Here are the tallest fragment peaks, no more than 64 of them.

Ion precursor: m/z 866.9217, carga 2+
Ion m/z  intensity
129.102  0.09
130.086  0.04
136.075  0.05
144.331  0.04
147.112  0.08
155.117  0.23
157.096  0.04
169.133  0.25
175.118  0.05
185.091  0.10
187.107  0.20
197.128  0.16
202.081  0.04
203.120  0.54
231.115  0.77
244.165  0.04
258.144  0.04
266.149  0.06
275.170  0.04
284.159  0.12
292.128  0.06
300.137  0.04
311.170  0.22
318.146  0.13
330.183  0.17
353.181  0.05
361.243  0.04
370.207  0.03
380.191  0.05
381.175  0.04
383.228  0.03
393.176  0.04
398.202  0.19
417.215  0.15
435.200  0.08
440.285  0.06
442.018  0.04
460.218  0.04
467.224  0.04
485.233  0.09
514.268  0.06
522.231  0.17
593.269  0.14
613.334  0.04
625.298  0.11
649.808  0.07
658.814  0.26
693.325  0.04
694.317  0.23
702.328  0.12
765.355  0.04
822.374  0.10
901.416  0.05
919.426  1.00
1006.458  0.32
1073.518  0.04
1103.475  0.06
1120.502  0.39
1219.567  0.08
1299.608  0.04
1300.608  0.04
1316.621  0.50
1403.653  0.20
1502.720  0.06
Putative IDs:
* VMVSPVNSPGATASC(+57.02)QK (confidence 0.99)
Molecular formula: C71H121N21O25S2
Share of listed intensity explained: 88%
Bond coverage: 15 of 16
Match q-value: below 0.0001
Residues whose order the peaks leave open: V1-M2
Annotation:
129.102,y1-H2O
130.086,y1-NH3
147.112,y1
157.096,int(SP-CO)
169.133,int(PV-CO)
185.091,int(SP)
187.107,int(VS)
197.128,int(PV)
202.081,int(NS)
203.120,a2
231.115,b2
258.144,y2-NH3
266.149,int(VSP-H2O)
275.170,y2
284.159,int(VSP)
300.137,int(MVS-H2O)
311.170,int(PVN)
318.146,int(MVS)
330.183,b3
383.228,int(VSPV)
398.202,int(SPVN)
417.215,b4
435.200,y3
460.218,y9++
485.233,int(PGATAS)
514.268,b5
522.231,y4
593.269,y5
613.334,b6
649.808,y13-H2O++
658.814,y13++
693.325,y14-H2O++
694.317,y6
702.328,y14++
765.355,y7
822.374,y8
901.416,y9-H2O
919.426,y9
1006.458,y10
1103.475,y11-NH3
1120.502,y11
1219.567,y12
1316.621,y13
1403.653,y14
1502.720,y15

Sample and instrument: Sample organism: Sparus aurata. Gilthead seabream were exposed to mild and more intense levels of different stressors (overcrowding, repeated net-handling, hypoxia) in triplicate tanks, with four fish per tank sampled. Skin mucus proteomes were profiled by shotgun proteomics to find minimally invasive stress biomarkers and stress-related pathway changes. Sample details: material: skin mucus; treatment: hypoxia. enzyme=trypsin. Instrument | Q Exactive.